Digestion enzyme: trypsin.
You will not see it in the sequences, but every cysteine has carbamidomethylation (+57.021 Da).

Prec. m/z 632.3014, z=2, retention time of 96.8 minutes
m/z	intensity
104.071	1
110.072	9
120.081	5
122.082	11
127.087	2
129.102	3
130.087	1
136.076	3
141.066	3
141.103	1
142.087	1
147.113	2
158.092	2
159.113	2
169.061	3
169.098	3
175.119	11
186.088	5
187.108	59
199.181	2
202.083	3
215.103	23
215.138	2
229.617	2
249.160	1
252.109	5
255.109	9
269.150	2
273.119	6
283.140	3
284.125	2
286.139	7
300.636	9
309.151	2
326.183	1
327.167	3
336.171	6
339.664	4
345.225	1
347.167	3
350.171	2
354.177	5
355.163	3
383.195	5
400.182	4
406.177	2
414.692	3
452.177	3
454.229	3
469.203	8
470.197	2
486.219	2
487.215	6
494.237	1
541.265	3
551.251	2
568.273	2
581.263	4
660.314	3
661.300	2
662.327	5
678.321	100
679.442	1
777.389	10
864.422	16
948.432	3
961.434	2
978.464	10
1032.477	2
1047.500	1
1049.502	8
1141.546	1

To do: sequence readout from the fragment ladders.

In neutral form, the 2+ precursor at m/z 632.3014 has a mass of 1262.588 Da.

y fragments, read from the C-terminus, starting with one water and one proton (19.018):
y1 175.119: +156.101 = R
y3 347.167: +172.048 = a gap consistent with D + G
y4 494.237: +147.070 = F
y5 581.263: +87.026 = S
y6 678.321: +97.058 = P
y7 777.389: +99.068 = V
y8 864.422: +87.033 = S
y9 978.464: +114.042 = N
y10 1049.502: +71.038 = A
Interval from the last y ion to the full peptide (MH+): 214.09 = a gap consistent with D + V

b fragments, read from the N-terminus, starting with one proton (1.007):
b2 215.103: +214.096 = a gap consistent with D + V
b3 286.139: +71.036 = A
b4 400.182: +114.043 = N
b5 487.215: +87.033 = S

From these steps alone: [214.096]ANSVPSF[172.048]R.

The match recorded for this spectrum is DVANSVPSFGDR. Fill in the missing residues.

214.096: DV, 214.095 by calculation
172.048: GD, 172.048 by calculation
Its calculated mass is 1262.589 Da, and the precursor gives 1262.588.

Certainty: 99%
Fragment matches: 678.321 = y6, 187.108 = a2, 215.103 = b2, 864.422 = y8, 175.119 = y1, 978.464 = y9, 777.389 = y7, 469.203 = b5-H2O, 1049.502 = y10, 286.139 = b3, 487.215 = b5, 273.119 = y2-NH3, 186.088 = internal AN, 120.081 = imm F, 339.664 = y6^2+, 581.263 = y5, 400.182 = b4, 660.314 = y6-H2O, 202.083 = internal NS, 347.167 = y3, 568.273 = b6-H2O, 661.300 = y6-NH3, 158.092 = y1-NH3, 961.434 = y9-NH3, 1032.477 = y10-NH3, 494.237 = y4